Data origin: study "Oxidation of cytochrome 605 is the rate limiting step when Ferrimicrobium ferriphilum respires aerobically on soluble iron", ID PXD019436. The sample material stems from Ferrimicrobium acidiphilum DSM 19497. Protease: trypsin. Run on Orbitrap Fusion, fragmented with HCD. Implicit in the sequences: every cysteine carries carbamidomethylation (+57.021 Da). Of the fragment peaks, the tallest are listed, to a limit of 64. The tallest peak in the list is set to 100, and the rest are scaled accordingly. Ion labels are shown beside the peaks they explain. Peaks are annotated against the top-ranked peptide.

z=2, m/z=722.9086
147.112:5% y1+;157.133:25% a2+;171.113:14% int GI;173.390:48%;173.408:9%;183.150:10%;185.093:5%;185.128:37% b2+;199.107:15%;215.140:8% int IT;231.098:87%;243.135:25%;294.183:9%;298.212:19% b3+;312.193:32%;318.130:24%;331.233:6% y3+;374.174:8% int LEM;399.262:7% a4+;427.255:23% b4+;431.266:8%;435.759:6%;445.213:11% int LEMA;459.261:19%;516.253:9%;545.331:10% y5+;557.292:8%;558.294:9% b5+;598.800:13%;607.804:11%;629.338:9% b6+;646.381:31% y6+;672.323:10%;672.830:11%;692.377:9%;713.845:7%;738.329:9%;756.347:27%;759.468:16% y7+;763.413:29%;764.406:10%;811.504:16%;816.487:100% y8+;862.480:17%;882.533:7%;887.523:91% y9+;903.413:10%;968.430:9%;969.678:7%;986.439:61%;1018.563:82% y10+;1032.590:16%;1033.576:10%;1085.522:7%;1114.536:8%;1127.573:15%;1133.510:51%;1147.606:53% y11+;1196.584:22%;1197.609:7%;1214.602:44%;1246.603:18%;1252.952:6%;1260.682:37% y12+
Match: AILEMAGITDVLAK - confident
Modifications: none
Molecular formula: C64H113N15O20S
Theoretical neutral mass: 1443.8007 Da
Error: +1.3 ppm
Bond coverage: 10 of 13
Protein match: Small ribosomal subunit protein uS5 (rpsE, A0A0D8FXP4)
Position in protein: 108-121
Order taken from the database: A1-I2, D10-V11, L12-A13
Apparently also in the isolation window: ELGIGLVAYSPLGR (2+, m/z 722.91): b2+ 243.135, y6+ 692.377, y7+ 763.413, y8+ 862.480, y10+ 1032.590